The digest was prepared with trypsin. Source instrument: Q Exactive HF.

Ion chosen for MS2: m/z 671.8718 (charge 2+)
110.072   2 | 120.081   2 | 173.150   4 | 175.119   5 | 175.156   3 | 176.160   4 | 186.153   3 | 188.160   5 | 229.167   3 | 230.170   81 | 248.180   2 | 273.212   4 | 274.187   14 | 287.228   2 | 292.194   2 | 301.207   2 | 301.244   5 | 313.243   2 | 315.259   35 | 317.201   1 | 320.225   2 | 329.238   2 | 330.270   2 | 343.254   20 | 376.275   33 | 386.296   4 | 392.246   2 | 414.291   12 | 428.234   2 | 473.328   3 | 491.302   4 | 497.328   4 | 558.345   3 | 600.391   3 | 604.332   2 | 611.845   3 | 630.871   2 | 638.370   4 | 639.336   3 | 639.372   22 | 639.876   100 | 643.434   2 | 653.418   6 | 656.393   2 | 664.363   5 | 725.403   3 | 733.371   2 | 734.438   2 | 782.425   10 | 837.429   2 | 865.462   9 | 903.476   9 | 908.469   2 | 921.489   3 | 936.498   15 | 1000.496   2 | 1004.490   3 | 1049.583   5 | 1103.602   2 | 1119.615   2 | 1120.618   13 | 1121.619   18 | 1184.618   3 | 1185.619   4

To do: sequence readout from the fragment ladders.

Precursor m/z 671.8718, charge 2+, neutral mass 1341.729 Da.

y ladder (C-terminus first), start = water + proton (19.018):
y1 376.275: +357.257 = K(+229.16)
y2 491.302: +115.027 = D
y3 638.370: +147.068 = F
y4 725.403: +87.033 = S
y5 782.425: +57.022 = G
y7 1000.496: +218.071 = a mass that would fit A + M(+15.99), or M + S
The last y ion falls 342.24 short of MH+, which corresponds to L/I with the terminal +229.16

b-ion series, N-terminus onward, starting at 1.007 (a proton):
b1 343.254: +342.247 = L/I with the terminal +229.16
b2 414.291: +71.037 = A

Given the precursor mass, the b ion at 414.291 and the y ion at 782.425 break bonds that are 147.03 apart: M(+15.99)

So the match is [TMT6plex]-IAM[Oxidation]GSFDK[TMT6plex], and its mass works out to 1341.737 Da. Telling L from I takes more than these masses.

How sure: 99%
Peak labels:
mz,ion
120.08,F immonium
230.17,cleaved tag
315.26,a1
343.25,b1
376.28,y1
386.30,a2
414.29,b2
491.30,y2
497.33,b3-CH4SO
638.37,y3
639.88,parent-CH4SO++
725.40,y4
782.43,y5
865.46,y6-CH4SO
903.48,b7-CH4SO
936.50,y7-CH4SO
1000.50,y7